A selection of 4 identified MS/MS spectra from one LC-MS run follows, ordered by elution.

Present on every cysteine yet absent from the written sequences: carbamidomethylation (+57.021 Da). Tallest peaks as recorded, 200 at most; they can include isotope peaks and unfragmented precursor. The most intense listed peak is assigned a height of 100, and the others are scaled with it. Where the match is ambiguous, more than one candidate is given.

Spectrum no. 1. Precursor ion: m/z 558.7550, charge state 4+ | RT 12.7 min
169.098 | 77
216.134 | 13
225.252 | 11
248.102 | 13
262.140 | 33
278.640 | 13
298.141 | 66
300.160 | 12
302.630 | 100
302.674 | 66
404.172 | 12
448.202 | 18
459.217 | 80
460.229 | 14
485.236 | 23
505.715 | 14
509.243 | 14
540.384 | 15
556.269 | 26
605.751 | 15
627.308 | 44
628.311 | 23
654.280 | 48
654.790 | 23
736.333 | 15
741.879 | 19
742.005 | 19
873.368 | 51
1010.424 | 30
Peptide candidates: {"SKQDPAPAEPAEHGSGSHGEDK with an M+1 precursor": 0.90}
Elemental formula: C91H139N29O37 | From protein: Vacuolar protein sorting associated protein VTA1 (A0A068YAL4) | Organism: Echinococcus multilocularis
Peaks accounted for: 169.10 is internal-PA, 216.13 is b2, 262.14 is y2, 278.64 is b5++, 298.14 is internal-PAE, 404.17 is y12+++, 448.20 is y4, 459.22 is b4, 505.72 is y10++, 556.27 is b5, 605.75 is y12++, 627.31 is b6, 628.31 is b6 13C, 654.28 is y13++, 873.37 is y9, 1010.42 is y10

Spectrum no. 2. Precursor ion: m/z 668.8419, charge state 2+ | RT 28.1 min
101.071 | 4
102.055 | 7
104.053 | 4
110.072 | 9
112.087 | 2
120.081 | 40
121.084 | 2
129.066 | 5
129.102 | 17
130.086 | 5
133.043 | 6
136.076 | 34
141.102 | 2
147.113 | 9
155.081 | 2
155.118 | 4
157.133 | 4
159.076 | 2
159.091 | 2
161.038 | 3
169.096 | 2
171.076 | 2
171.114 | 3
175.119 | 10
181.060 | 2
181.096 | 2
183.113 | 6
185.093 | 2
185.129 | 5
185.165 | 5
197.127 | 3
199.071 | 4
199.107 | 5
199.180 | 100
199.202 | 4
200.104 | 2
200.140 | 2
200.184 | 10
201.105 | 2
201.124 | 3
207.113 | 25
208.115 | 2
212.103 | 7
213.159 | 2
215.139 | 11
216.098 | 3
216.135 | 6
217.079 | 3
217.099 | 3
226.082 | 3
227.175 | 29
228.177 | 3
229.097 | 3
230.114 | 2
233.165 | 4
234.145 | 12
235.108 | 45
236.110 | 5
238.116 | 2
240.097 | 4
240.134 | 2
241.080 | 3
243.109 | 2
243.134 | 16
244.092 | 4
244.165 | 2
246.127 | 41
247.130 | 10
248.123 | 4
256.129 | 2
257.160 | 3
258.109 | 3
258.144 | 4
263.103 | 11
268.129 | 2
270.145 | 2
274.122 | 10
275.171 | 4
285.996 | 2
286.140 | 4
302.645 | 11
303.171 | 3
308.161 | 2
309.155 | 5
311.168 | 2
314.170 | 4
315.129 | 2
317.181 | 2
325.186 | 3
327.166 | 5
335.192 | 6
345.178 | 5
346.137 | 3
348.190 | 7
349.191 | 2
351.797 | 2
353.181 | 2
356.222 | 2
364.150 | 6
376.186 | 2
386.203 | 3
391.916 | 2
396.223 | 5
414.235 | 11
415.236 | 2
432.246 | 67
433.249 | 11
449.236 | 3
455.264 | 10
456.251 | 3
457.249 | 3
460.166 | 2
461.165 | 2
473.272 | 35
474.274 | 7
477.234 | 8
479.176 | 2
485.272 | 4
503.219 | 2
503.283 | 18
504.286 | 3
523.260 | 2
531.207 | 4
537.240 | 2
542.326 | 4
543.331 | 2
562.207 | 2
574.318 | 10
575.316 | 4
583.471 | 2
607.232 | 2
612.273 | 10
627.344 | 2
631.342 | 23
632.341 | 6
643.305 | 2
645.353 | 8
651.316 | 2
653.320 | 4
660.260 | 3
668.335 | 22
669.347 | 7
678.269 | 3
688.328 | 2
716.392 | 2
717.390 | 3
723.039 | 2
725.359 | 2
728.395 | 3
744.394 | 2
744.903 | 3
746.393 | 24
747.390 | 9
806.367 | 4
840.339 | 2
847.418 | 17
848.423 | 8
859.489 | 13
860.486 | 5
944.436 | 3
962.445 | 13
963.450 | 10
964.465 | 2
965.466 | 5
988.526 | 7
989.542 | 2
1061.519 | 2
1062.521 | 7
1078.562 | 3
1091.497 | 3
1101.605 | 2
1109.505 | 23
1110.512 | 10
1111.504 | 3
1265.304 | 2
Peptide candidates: {"LIFDTDGAAPTSK with an M+1 precursor": 0.99}
Elemental formula: C59H94N14O21 | From protein: Nicalin (EmuJ_000825400, A0A068YE75) | Organism: Echinococcus multilocularis
Peaks accounted for: 101.07 is internal-GA-CO, 120.08 is imm F, 121.08 is imm F 13C, 129.07 is internal-GA, 129.10 is y1-H2O, 130.09 is y1-NH3, 141.10 is internal-AP-CO, 147.11 is y1, 169.10 is internal-AP, 171.11 is internal-PT-CO, 181.10 is internal-PT-H2O, 199.11 is internal-PT, 199.18 is a2, 200.10 is internal-GAA, 216.14 is y2-H2O, 227.18 is b2, 228.18 is b2 13C, 234.15 is y2, 235.11 is internal-FD-CO, 236.11 is internal-FD-CO 13C, 240.13 is internal-AAP, 244.09 is internal-DGA, 263.10 is internal-FD, 268.13 is internal-PTS-H2O, 270.15 is internal-APT, 286.14 is internal-PTS, 315.13 is internal-DGAA, 317.18 is y3-H2O, 335.19 is y3, 364.15 is internal-FDT, 376.19 is internal-IFD, 414.24 is y4-H2O, 415.24 is y4-H2O 13C, 432.25 is y4, 433.25 is y4 13C, 477.23 is internal-IFDT, 479.18 is internal-FDTD, 485.27 is y5-H2O, 503.28 is y5, 504.29 is y5 13C, 574.32 is y6, 575.32 is y6 13C, 631.34 is y7, 632.34 is y7 13C, 847.42 is y9, 848.42 is y9 13C, 944.44 is y10-H2O, 962.45 is y10, 963.45 is y10 13C, 1091.50 is y11-H2O, 1109.51 is y11, 1110.51 is y11 13C

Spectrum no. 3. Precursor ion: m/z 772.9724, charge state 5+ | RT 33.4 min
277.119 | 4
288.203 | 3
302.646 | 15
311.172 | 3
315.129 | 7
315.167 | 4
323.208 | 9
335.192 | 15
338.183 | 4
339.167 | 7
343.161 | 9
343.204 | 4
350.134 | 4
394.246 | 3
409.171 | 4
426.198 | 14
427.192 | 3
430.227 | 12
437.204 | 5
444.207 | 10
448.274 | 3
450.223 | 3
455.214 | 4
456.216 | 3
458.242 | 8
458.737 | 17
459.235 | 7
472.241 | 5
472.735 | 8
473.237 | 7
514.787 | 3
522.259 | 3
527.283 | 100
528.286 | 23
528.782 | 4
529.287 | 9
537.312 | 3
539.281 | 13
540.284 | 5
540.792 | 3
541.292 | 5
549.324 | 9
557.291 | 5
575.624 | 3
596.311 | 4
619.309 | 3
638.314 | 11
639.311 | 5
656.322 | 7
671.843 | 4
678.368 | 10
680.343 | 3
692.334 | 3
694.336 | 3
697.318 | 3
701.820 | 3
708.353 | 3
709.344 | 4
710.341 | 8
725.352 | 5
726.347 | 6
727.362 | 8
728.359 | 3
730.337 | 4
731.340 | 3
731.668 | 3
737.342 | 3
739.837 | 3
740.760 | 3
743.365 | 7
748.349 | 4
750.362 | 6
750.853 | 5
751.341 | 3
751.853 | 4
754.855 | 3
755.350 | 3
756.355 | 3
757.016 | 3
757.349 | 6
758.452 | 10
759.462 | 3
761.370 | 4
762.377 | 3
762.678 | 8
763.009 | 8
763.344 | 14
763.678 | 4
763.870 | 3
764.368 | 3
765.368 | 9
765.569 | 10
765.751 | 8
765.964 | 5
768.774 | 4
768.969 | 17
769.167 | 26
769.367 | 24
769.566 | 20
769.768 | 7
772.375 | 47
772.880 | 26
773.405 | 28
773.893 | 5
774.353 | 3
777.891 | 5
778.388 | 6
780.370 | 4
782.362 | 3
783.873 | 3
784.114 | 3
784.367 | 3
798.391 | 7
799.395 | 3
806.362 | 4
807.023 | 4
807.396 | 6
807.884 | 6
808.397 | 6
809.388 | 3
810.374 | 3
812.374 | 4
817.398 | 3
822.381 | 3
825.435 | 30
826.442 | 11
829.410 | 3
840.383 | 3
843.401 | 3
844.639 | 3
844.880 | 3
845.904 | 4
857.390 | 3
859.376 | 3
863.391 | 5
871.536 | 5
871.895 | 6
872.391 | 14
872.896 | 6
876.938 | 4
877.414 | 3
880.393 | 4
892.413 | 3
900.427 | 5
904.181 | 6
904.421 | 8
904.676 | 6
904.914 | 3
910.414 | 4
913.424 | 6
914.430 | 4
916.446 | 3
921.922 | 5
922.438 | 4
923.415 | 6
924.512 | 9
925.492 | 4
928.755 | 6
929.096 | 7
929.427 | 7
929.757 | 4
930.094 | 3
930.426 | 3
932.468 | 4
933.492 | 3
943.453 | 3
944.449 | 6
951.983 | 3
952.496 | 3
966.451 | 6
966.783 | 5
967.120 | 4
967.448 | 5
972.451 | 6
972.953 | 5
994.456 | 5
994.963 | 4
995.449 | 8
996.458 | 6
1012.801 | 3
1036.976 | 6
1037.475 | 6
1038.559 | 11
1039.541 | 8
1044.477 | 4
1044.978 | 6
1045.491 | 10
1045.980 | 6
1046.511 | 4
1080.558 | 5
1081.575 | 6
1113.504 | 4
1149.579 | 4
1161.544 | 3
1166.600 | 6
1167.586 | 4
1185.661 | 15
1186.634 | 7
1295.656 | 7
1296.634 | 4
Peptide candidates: {"QVQEKNPHLGIDCLHTGTCDMKEQNVFETLTSK with an M+3 precursor": 0.98}
Elemental formula: C162H261N47O56S3 | From protein: T-complex protein 1 subunit epsilon (EmuJ_000717700, A0A068Y534) | Organism: Echinococcus multilocularis
Peaks accounted for: 335.19 is y3, 338.18 is b3-H2O, 339.17 is b3-NH3, 448.27 is y4, 472.24 is b8-H2O++, 472.74 is b8-NH3++, 473.24 is b8-NH3++ 13C, 549.32 is y5, 557.29 is b10-H2O++, 596.31 is b5-NH3, 671.84 is b12-NH3++, 678.37 is y6, 680.34 is b12++, 710.34 is b6-NH3, 727.36 is b6, 728.36 is b6 13C, 730.34 is b19+++, 768.77 is parent-H2O^5, 768.97 is parent-NH3^5, 769.17 is parent-NH3^5 13C, 769.37 is y13-NH3++, 777.89 is y13++, 778.39 is y13++ 13C, 780.37 is y20+++, 807.40 is b7-NH3, 808.40 is b7-NH3 13C, 812.37 is b21+++, 825.44 is y7, 826.44 is y7 13C, 876.94 is b15-NH3++, 924.51 is y8, 928.76 is y24+++, 929.10 is y24+++ 13C, 929.43 is y24+++ 13C2, 929.76 is y24+++ 13C3, 943.45 is b8-H2O, 944.45 is b8-NH3, 966.45 is y25+++, 966.78 is y25+++ 13C, 967.12 is y25+++ 13C2, 967.45 is y25+++ 13C3, 994.46 is y17++, 994.96 is y17++ 13C, 1038.56 is y9, 1044.48 is y27+++, 1044.98 is y18++, 1113.50 is y19++, 1149.58 is y10-NH3, 1161.54 is y20-NH3++, 1166.60 is y10, 1295.66 is y11

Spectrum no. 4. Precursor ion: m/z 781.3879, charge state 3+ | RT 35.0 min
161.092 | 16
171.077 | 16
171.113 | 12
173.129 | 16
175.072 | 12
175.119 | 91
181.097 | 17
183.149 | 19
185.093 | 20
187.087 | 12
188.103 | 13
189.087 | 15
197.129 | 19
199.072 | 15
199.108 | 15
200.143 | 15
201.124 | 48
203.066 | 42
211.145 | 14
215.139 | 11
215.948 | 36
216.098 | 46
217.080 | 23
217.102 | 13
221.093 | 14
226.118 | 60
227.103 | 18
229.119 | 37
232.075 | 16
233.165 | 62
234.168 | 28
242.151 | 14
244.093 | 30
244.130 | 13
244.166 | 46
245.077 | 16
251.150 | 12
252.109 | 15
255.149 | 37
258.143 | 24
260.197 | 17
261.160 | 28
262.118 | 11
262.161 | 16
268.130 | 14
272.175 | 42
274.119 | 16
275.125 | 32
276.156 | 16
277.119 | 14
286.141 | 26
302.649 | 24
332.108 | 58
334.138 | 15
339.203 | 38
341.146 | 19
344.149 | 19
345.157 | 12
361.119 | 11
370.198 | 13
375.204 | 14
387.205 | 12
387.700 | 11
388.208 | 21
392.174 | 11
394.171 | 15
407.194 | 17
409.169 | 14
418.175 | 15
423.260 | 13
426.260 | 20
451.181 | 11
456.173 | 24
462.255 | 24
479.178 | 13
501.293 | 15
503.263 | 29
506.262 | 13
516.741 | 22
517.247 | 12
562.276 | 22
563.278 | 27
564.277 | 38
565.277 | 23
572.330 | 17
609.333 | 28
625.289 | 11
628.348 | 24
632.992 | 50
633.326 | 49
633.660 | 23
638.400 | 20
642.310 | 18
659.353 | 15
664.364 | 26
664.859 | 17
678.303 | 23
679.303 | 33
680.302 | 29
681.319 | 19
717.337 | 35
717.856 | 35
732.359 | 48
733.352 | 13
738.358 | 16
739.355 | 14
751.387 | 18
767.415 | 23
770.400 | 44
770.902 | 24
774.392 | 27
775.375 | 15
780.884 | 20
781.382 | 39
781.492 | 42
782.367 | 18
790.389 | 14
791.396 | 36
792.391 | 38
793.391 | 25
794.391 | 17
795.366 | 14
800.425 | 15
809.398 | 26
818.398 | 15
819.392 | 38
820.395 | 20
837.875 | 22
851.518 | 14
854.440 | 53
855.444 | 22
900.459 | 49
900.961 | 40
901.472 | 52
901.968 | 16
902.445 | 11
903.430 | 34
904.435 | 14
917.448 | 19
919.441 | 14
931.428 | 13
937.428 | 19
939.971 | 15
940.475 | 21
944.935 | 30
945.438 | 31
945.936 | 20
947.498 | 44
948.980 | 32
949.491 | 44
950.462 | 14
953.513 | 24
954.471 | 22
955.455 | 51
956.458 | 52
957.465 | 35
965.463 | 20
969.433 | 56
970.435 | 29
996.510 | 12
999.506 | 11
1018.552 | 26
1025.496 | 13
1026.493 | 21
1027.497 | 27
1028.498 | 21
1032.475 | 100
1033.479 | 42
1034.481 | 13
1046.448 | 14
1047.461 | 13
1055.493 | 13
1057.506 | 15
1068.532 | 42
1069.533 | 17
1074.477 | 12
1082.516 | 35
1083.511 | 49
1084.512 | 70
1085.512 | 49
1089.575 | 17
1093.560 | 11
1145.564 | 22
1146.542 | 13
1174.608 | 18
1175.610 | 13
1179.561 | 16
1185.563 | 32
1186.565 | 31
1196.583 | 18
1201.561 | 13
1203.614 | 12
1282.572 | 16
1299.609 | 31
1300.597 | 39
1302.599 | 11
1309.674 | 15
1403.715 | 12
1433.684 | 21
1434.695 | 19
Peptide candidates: {"VEDTPPYPDFVDDGRPGVPIR with an M+1 precursor": 0.90}
Elemental formula: C105H157N27O34
Peaks accounted for: 175.12 is y1, 201.12 is a2, 229.12 is b2, 344.15 is b3, 426.26 is y8++, 638.40 is y6, 664.36 is y12++, 770.40 is y14++, 770.90 is y14++ 13C, 775.38 is parent-NH3+++, 851.52 is y8, 900.46 is y16++, 900.96 is y16++ 13C, 939.97 is y17-H2O++, 940.48 is y17-NH3++, 948.98 is y17++, 999.51 is y18++, 1027.50 is b19++

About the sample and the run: The sample derives from Echinococcus multilocularis. Vesicle tissue lysed in 8 M urea, reduced, alkylated, short SDS-PAGE, lane cut into five slices, in-gel trypsin digestion; nanoLC C18 40-min gradient on Q Exactive, data-dependent top-10 label-free acquisition. Recorded for this sample: material: metacestode vesicle tissue; method: nanoLC C18, Q Exactive, data-dependent label-free. Protease used: trypsin. The data were collected using HCD fragmentation.